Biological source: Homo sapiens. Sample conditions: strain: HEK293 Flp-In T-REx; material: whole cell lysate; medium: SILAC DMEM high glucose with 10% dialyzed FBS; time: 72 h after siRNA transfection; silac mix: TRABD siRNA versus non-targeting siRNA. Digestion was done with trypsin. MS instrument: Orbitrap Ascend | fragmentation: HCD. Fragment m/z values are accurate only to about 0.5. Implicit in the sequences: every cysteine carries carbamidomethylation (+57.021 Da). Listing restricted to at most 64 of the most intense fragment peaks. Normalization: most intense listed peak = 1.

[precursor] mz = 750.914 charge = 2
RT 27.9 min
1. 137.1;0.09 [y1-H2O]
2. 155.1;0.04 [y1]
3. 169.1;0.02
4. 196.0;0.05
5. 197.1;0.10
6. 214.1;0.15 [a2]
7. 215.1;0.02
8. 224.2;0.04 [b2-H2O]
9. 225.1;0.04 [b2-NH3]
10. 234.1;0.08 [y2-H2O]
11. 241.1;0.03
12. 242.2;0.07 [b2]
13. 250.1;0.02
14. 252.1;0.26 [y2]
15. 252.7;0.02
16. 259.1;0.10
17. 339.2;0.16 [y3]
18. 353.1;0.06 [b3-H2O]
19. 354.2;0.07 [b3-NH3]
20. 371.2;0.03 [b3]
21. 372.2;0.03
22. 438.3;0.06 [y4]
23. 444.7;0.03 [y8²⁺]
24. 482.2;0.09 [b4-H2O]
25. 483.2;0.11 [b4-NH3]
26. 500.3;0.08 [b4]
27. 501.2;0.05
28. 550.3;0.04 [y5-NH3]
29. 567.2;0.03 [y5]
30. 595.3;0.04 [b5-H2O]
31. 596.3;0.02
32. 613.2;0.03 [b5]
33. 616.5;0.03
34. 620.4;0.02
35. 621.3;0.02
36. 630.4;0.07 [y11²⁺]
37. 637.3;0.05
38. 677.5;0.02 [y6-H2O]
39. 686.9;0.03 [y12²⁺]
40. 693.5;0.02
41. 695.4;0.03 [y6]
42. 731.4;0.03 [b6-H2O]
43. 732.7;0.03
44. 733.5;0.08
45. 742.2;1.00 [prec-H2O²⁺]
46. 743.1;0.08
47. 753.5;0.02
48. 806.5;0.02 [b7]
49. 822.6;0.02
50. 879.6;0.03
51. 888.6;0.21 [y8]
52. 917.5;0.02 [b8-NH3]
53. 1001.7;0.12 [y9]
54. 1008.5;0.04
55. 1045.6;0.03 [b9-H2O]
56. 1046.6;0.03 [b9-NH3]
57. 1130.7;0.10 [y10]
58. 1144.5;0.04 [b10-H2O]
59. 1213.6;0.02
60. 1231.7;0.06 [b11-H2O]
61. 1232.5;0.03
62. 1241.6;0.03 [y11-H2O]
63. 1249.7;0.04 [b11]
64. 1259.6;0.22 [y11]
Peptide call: QIEELK[Label:13C(6)15N(2)]GQEVSPK[Label:13C(6)15N(2)]
Confidence: 0.99
Modified residues: a heavy SILAC label on K6 and a heavy SILAC label on K13
Molecular formula: C52[13C]12H109N13[15N]4O23
Monoisotopic mass: 1499.8166 Da
Bond coverage: 11 of 12
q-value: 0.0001
Protein: Ubiquitin carboxyl-terminal hydrolase isozyme L1 (UCHL1, P09936)
Protein's organism: Homo sapiens
Neutral mass: 1499.813 Da
Residues whose order the peaks leave open: K6-G7